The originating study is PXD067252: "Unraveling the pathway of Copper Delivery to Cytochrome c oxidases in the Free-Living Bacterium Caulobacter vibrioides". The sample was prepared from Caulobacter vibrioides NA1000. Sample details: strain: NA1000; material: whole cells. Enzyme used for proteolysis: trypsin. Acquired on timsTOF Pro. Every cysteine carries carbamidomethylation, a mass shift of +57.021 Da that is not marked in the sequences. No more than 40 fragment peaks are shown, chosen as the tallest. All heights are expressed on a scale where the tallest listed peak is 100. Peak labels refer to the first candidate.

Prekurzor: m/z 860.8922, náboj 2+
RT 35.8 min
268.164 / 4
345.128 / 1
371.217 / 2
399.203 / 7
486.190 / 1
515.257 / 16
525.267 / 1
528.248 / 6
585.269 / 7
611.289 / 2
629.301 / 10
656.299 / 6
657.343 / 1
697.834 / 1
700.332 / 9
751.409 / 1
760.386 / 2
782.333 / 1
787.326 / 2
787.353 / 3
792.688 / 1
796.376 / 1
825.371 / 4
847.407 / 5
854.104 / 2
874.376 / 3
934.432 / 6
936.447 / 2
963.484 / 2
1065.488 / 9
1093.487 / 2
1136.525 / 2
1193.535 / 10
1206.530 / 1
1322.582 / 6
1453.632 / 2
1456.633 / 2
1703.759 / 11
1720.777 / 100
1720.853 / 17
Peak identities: 515.257 y4, 629.301 y5, 700.332 y6, 847.407 y7, 934.432 y8, 1065.488 y9, 1136.525 y10, 1193.535 y11, 1322.582 y12, 1453.632 y13, 825.371 y15²⁺, 268.164 b3, 399.203 b4, 528.248 b5, 585.269 b6, 656.299 b7, 787.353 b8, 874.376 b9, 1206.530 b12, 611.289 y5-H2O, 1720.777 precursor
Proposed sequence: APVMEGAMSFANPQDR
Match confidence: near certain, 99%
PTMs: none
Precursor error: -0.6 ppm
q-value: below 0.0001
Protein: Carboxymethylenebutenolidase (CCNA_02443, A0A0H3C9S8)
Protein's organism: Caulobacter vibrioides